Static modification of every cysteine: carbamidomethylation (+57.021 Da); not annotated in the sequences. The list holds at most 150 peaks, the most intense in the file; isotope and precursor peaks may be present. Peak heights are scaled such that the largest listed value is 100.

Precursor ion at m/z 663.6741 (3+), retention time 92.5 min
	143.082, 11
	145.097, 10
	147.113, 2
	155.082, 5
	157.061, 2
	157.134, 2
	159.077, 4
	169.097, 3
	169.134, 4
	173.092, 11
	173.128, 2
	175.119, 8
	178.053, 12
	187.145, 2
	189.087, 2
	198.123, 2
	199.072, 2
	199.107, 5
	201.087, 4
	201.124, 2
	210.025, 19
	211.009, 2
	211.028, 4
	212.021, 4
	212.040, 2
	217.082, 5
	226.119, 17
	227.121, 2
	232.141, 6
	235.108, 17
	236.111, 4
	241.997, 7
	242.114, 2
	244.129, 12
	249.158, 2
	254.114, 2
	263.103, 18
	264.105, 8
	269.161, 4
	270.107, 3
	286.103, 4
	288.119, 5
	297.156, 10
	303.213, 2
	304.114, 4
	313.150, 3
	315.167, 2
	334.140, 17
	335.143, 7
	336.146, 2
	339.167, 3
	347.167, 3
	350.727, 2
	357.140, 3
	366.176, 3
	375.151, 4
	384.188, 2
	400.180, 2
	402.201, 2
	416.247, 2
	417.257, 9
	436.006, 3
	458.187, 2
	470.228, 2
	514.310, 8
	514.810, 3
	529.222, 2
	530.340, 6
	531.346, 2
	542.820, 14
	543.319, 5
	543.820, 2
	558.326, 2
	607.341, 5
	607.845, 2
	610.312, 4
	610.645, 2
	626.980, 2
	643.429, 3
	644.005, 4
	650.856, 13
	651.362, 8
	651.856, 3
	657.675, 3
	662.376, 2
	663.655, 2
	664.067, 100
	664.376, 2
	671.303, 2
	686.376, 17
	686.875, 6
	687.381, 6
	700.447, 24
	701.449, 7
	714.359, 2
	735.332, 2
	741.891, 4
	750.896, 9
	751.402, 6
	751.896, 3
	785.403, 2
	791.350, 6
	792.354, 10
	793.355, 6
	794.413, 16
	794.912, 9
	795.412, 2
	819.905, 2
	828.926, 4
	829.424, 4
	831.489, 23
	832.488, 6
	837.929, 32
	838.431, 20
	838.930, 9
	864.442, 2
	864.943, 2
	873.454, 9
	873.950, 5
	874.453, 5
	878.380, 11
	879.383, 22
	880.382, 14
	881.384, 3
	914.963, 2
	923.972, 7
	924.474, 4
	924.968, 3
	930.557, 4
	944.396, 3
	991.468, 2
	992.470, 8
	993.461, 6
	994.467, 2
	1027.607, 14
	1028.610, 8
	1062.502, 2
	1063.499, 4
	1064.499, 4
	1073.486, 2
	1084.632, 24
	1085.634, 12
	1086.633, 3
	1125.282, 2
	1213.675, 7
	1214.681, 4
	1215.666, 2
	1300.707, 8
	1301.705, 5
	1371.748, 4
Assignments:
175.119,y1
303.213,y2
417.257,y3
530.340,y4
643.429,y5
700.447,y6
350.727,y6^2
831.489,y7
416.247,y7^2
930.557,y8
1027.607,y9
514.310,y9^2
1084.632,y10
542.820,y10^2
1213.675,y11
607.341,y11^2
1300.707,y12
650.856,y12^2
1371.748,y13
686.376,y13^2
750.896,y14^2
794.413,y15^2
837.929,y16^2
873.454,y17^2
923.972,y18^2
143.082,b2
244.129,b3
315.167,b4
402.201,b5
741.891,y14-H2O^2
785.403,y15-H2O^2
828.926,y16-H2O^2
864.442,y17-H2O^2
914.963,y18-H2O^2
226.119,b3-H2O
297.156,b4-H2O
384.188,b5-H2O
671.303,b8-H2O
944.396,b11-H2O
657.675,p-H2O^3
145.097,AT-CO internal
155.082,GP internal
159.077,AS internal
173.092,AT internal
189.087,SE-CO internal
199.072,SE-H2O internal
201.087,EA internal
217.082,SE internal
270.107,SEA-H2O internal
286.103,SSE-H2O internal
288.119,SEA internal
304.114,SSE internal
375.151,ASSE internal
227.121,b3-H2O 13C
514.810,y9^2 13C
531.346,y4 13C
543.319,y10^2 13C
543.820,y10^2 13C2
607.845,y11^2 13C
651.362,y12^2 13C
686.875,y13^2 13C
687.381,y13^2 13C2
701.449,y6 13C
751.402,y14^2 13C
794.912,y15^2 13C
795.412,y15^2 13C2
829.424,y16-H2O^2 13C
832.488,y7 13C
838.431,y16^2 13C
838.930,y16^2 13C2
864.943,y17-H2O^2 13C
873.950,y17^2 13C
874.453,y17^2 13C2
924.474,y18^2 13C
924.968,y18^2 13C2
1028.610,y9 13C
1085.634,y10 13C
1086.633,y10 13C2
1214.681,y11 13C
1301.705,y12 13C
Ranking:
* AATASSEASEGPVMGLINKR, 0.99
Mods: none
Molecular formula: C82H141N25O30S
Monoisotopic mass: 1987.9997 Da
Mass error: +0.4 ppm

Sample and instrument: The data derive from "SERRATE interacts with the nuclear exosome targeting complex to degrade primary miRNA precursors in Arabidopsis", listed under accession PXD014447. This sample is of Arabidopsis thaliana origin. The digesting enzyme was trypsin. Measured on Q Exactive.